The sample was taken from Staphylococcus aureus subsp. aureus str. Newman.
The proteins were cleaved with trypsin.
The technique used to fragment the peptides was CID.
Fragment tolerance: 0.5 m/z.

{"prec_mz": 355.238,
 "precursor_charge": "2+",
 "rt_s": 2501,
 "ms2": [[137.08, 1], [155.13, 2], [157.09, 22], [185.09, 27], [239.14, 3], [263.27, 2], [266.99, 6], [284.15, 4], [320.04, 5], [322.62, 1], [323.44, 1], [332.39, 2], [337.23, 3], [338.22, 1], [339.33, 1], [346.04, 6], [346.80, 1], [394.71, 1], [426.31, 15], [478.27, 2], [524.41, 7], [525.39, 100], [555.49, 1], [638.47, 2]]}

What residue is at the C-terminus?
Lysine [K].

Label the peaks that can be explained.
155.13 y1 +K(+8.01); 426.31 y4 +SAL; 525.39 y5 +V; 638.47 y6 +L; 320.04 y6²⁺; 185.09 b2 +AL; 284.15 b3 +V; 157.09 a2

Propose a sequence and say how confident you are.
ALVSALK(+8.01) (high)